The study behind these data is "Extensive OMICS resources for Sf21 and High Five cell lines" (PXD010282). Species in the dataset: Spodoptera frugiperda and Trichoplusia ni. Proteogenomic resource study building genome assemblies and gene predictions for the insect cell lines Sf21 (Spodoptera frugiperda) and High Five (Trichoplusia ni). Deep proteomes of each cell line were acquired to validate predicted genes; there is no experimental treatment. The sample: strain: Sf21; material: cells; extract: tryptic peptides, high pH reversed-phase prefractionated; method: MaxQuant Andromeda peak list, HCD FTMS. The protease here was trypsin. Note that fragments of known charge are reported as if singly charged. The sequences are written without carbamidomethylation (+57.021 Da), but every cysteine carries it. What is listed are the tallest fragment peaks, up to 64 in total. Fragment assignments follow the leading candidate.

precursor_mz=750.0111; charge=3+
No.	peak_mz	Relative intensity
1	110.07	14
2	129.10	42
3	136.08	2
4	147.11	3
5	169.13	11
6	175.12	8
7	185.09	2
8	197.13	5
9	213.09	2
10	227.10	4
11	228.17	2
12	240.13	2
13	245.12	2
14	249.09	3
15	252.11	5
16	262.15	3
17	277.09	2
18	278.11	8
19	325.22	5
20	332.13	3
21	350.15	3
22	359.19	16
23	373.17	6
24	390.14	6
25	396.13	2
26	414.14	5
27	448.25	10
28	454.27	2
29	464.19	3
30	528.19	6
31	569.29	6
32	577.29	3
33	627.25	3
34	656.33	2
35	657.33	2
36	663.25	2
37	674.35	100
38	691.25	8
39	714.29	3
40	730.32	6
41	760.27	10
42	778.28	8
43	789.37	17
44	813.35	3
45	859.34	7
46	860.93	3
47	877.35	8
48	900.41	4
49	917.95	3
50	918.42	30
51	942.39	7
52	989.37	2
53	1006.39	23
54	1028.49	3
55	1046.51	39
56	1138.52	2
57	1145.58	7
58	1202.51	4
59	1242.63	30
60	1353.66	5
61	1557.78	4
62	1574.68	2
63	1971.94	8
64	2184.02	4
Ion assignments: Imm-H = 110.07, Imm-Y = 136.08, int(PV-CO) = 169.13, y1 = 175.12, int(PV) = 197.13, b2-CH4SO = 213.09, int(EP) = 227.10, int(VK) = 228.17, y2-NH3 = 245.12, a2 = 249.09, int(HN) = 252.11, y2 = 262.15, b2 = 277.09, int(NY) = 278.11, int(PVK) = 325.22, b3-CH4SO = 350.15, int(KED) = 373.17, b3-H2O = 396.13, b3 = 414.14, y4 = 448.25, int(EPVK) = 454.27, b4-CH4SO = 464.19, b4 = 528.19, int(PVKED) = 569.29, y5 = 577.29, b5-CH4SO = 627.25, y6-H2O = 656.33, y6-NH3 = 657.33, a5 = 663.25, y6 = 674.35, b5 = 691.25, b6-H2O = 760.27, b6 = 778.28, y7 = 789.37, b7-CH4SO = 813.35, b7-H2O = 859.34, y15++ = 860.93, b7 = 877.35, y8-H2O = 900.41, y16++ = 917.95, y8 = 918.42, b8-CH4SO = 942.39, b8-NH3 = 989.37, b8 = 1006.39, y9-H2O = 1028.49, y9 = 1046.51, b10-CH4SO = 1138.52, y10 = 1145.58, b10 = 1202.51, y11 = 1242.63, y12-H2O = 1353.66, y14 = 1557.78, b13 = 1574.68, y17 = 1971.94
Proposed peptides:
1. M[Oxidation]EHNYSVEPVKEDPESVSR 99%
Calculated mass: 2247.0114 Da; Intensity explained: 84%; Cleavages seen: 16 of 18; From protein: SFRICE_003915 (SFRICE_003915, A0A2H1V5Y6); Residues: 106-124; Protein's organism: Spodoptera frugiperda; Order taken from the database: M1-E2, S16-V17